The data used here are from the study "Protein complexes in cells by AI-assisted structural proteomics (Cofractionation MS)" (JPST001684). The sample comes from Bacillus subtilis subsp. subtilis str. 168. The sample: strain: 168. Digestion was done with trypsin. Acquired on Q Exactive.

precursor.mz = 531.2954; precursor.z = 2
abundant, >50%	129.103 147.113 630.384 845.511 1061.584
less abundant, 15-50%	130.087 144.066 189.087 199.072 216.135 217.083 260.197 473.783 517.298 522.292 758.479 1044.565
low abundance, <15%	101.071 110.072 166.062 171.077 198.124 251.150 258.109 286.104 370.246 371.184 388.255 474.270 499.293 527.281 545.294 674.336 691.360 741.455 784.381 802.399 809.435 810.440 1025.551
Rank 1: DTSKLEQIK
P(correct): 99%
Other contenders: none found
Elemental formula: C45H80N12O17
Theoretical neutral mass: 1060.5764 Da
Precursor mass error: -0.2 ppm
Share of listed intensity explained: 84%
Cleavages seen: 8 of 8
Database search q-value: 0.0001
Protein's organism: Bacillus subtilis
Order taken from the database: none
Explained peaks: 147.113 is y1, 260.197 is y2, 388.255 is y3, 517.298 is y4, 630.384 is y5, 758.479 is y6, 845.511 is y7, 473.783 is y8^2, 217.083 is b2, 545.294 is b5, 674.336 is b6, 802.399 is b7, 129.103 is y1-18, 130.087 is y1-17, 370.246 is y3-18, 499.293 is y4-18, 741.455 is y6-17, 199.072 is b2-18, 286.104 is b3-18, 527.281 is b5-18, 784.381 is b7-18, 189.087 is a2, 522.292 is prec-18^2, 1061.584 is prec, 198.124 is SK-18 internal, 216.135 is SK internal, 258.109 is EQ internal, 101.071 is imm(Q)